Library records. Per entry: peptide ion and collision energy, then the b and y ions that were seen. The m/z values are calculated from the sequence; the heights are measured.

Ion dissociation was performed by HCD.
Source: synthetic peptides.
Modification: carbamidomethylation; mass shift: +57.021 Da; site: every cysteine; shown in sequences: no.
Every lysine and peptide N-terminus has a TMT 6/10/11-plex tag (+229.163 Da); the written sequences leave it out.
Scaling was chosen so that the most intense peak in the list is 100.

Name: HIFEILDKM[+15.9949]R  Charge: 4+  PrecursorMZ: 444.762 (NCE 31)
175.1190	5	y1
184.1182	10	b1²⁺
240.6602	7	b2²⁺
314.1944	8	b3²⁺
340.2097	13	y3²⁺
367.2291	100	b1
378.7157	19	b4²⁺
397.7232	9	y4²⁺
435.2578	3	b5²⁺
454.2653	23	y5²⁺
480.3132	54	b2
510.8073	28	y6²⁺
575.3286	41	y7²⁺
627.3816	6	b3
648.8628	25	y8²⁺
705.4048	1	y9²⁺
756.4242	13	b4
869.5082	2	b5

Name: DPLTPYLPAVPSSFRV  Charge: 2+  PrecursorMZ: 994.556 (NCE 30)
345.1971	100	b1
421.2558	1	y3
442.2499	4	b2
555.3340	18	b3
656.3817	47	b4
666.8691	1	y12²⁺
692.3726	19	y6
717.3930	1	y13²⁺
791.4410	2	y7
822.4614	4	y15²⁺
916.4977	7	b6
936.0168	6	b15²⁺
959.5309	32	y9
1029.5818	19	b7
1072.6150	5	y10
1197.6716	2	b9
1235.6783	2	y11
1296.7401	8	b10
1332.7311	40	y12
1433.7787	6	y13
1643.9155	24	y15

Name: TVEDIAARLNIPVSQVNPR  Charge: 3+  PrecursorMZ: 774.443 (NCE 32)
175.1190	5	y1
272.1717	15	y2
331.2179	14	b1
386.2146	3	y3
430.2863	6	b2
448.7511	11	y8²⁺
485.2831	3	y4
505.2931	1	y9²⁺
543.3113	22	b8²⁺
559.3289	8	b3
599.8533	3	b9²⁺
613.3416	2	y5
656.8748	16	b10²⁺
674.3558	71	b4
696.9072	3	y12²⁺
700.3737	5	y6
713.4168	26	b11²⁺
732.4257	3	y13²⁺
761.9432	2	b12²⁺
767.9443	3	y14²⁺
787.4399	7	b5
799.4421	2	y7
811.4774	7	b13²⁺
824.4863	100	y15²⁺
854.9934	4	b14²⁺
858.4770	6	b6
881.9998	8	y16²⁺
896.4948	30	y8
919.0227	9	b15²⁺
929.5141	3	b7
946.5211	6	y17²⁺
968.5569	7	b16²⁺
996.0552	9	y18²⁺
1009.5789	3	y9
1025.5784	13	b17²⁺
1074.1047	3	b18²⁺
1123.6218	3	y10
1236.7059	3	y11

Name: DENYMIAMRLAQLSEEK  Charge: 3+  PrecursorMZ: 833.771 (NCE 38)
253.1628	4	y2²⁺
345.1971	55	b1
376.2757	100	y1
474.2397	23	b2
505.3183	28	y2
588.2827	53	b3
634.3609	13	y3
677.3282	13	b9²⁺
721.3929	31	y4
751.3460	68	b4
834.4770	46	y5
882.3865	81	b5
956.5153	7	y14²⁺
962.5356	13	y6
995.4705	43	b6
1033.5728	12	y7
1062.5188	5	b16²⁺
1066.5077	29	b7
1078.0581	5	y16²⁺
1146.6567	9	y8
1197.5481	9	b8

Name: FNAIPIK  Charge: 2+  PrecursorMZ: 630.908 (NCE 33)
376.2757	26	y1
377.2386	11	b1
489.3598	4	y2
491.2816	14	b2
562.3187	38	b3
586.4125	100	y3
675.4027	52	b4
699.4966	11	y4
770.5338	5	y5
772.4555	1	b5
884.5767	7	y6
885.5396	6	b6

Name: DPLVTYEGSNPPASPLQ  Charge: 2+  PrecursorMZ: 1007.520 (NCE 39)
147.0764	45	y1
260.1605	29	y2
345.1971	100	b1
357.2133	49	y3
442.2499	11	b2
444.2453	17	y4
555.3340	59	b3
612.3351	7	y6
654.4024	69	b4
709.3879	52	y7
755.4501	41	b5
918.5134	16	b6
1047.5560	20	b7
1104.5775	12	b8
1191.6095	9	b9
1305.6525	17	b10

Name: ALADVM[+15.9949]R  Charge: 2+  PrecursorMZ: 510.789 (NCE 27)
175.1190	22	y1
301.2073	8	b1
414.2914	5	b2
421.2228	81	y3
485.3285	5	b3
536.2497	2	y4
600.3555	100	b4
607.2868	3	y5
699.4238	14	b5
720.3709	4	y6
846.4592	6	b6

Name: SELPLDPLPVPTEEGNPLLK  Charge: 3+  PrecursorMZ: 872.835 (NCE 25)
350.2520	9	y4²⁺
376.2757	21	y1
407.2734	5	y5²⁺
489.3598	12	y2
559.3289	18	b3
602.4438	4	y3
663.8770	100	y10²⁺
699.4966	44	y4
761.9376	46	y12²⁺
769.4657	9	b5
813.5396	5	y5
867.0060	4	y14²⁺
870.5610	14	y6
884.4927	65	b6
981.5454	4	b7
999.6036	7	y7
1094.6295	77	b8
1128.6462	4	y8
1229.6938	4	y9
1290.7506	49	b10
1326.7467	49	y10
1522.8678	14	y12